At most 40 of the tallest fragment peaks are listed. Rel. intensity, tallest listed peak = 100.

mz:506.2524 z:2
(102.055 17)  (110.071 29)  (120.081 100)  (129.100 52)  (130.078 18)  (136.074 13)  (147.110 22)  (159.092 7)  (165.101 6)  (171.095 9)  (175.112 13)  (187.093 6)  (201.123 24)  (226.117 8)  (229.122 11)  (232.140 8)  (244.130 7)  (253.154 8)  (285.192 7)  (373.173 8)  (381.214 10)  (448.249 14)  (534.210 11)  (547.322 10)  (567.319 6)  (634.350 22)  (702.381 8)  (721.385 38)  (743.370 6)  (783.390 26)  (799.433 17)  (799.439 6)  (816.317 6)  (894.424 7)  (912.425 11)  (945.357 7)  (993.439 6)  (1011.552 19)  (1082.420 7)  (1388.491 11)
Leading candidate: VETDSVSFK
Confidence in the match: 0.99
Not ruled out: none
Chemical formula: C44H70N10O17; Theoretical neutral mass: 1010.4920 Da; Intensity explained: 34%; Stretches of unproven order: T3-D4, S5-V6, S7-K9
Fragment ions:
m/z 381.214: y3
m/z 567.319: y5
m/z 783.390: y7
m/z 912.425: y8
m/z 229.122: b2
m/z 894.424: y8-18
m/z 201.123: a2
m/z 102.055: imm(E)
m/z 120.081: imm(F)

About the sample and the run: Proteolysis was carried out with trypsin.